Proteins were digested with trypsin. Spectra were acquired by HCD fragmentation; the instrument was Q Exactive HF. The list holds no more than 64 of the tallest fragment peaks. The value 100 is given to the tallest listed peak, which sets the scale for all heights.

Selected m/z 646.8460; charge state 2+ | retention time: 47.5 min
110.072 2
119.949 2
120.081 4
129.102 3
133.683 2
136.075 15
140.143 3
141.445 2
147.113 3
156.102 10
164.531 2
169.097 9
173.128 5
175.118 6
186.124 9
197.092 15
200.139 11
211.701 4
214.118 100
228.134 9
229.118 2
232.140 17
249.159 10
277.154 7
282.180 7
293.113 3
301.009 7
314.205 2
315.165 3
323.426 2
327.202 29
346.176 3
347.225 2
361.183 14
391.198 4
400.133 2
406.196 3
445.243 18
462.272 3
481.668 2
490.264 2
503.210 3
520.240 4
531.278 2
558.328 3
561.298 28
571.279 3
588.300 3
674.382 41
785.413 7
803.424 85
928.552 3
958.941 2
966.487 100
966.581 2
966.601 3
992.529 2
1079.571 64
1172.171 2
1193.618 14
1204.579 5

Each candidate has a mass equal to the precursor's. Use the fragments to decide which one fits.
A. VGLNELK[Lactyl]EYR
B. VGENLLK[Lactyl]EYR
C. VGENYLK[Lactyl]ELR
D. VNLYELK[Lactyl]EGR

Option: D; peptide: VNLYELK[Lactyl]EGR. Tally of matched b and y ions: 2 for A, 2 for B, 2 for C and 13 for D.

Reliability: probable, 90%
Peak identities: 136.075 imm Y, 175.118 y1, 186.124 a2, 197.092 b2-NH3, 200.139 int NL-CO, 214.118 b2, 228.134 int NL, 232.140 y2, 249.159 int LY-CO, 277.154 int LY, 293.113 int YE, 314.205 int LK[Lactyl], 327.202 b3, 361.183 y3, 391.198 int NLY, 406.196 int LYE, 462.272 a4, 490.264 b4, 520.240 int NLYE, 531.278 b8++, 561.298 y4, 588.300 y9-H2O++, 674.382 y5, 785.413 y6-H2O, 803.424 y6, 966.487 y7, 1079.571 y8, 1193.618 y9